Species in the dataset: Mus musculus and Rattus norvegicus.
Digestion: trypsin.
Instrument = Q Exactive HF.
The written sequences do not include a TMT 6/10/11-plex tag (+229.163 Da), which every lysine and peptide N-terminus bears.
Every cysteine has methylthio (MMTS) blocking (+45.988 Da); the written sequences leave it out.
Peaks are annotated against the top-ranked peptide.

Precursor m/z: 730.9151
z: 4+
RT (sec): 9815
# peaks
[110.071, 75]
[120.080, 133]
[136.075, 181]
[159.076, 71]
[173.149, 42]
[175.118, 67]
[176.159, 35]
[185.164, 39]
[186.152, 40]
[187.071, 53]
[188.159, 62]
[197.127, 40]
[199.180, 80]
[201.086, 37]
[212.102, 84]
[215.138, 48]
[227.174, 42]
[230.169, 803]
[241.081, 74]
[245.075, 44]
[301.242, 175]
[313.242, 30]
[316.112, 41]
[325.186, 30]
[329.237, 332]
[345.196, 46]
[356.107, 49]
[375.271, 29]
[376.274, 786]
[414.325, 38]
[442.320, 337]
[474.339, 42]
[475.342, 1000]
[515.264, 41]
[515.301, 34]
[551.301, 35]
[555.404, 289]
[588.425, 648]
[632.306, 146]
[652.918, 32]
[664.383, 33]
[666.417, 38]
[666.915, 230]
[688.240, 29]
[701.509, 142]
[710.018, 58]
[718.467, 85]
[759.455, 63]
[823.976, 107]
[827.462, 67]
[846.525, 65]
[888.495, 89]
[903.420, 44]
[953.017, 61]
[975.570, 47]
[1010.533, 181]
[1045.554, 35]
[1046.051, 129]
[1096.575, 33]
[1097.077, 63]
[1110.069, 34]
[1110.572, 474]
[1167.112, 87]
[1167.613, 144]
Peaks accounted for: 376.274 [y1], 475.342 [y2], 588.425 [y3], 701.509 [y4], 329.237 [b1], 442.320 [b2], 555.404 [b3], 718.467 [b4], 846.525 [b5], 975.570 [b6], 666.915 [b7++], 759.455 [b9++], 823.976 [b10++], 888.495 [b11++], 953.017 [b12++], 1010.533 [b13++], 1046.051 [b14++], 1110.572 [b15++], 1167.112 [b16++], 301.242 [a1], 414.325 [a2], 159.076 [GE-CO internal], 187.071 [GE internal], 199.180 [II-CO internal], 201.086 [AE internal], 227.174 [II internal], 245.075 [ED internal], 316.112 [GEE internal], 136.075 [imm(Y)], 230.169 [tag ion], 1167.613 [b16++ isotope]
Candidate: VIIYQEKQGEEEDAEIIVK, almost certain, 99%
Formula: C123[13C]12H221N26[15N]3O41 | Cleavages seen: 17 of 18 | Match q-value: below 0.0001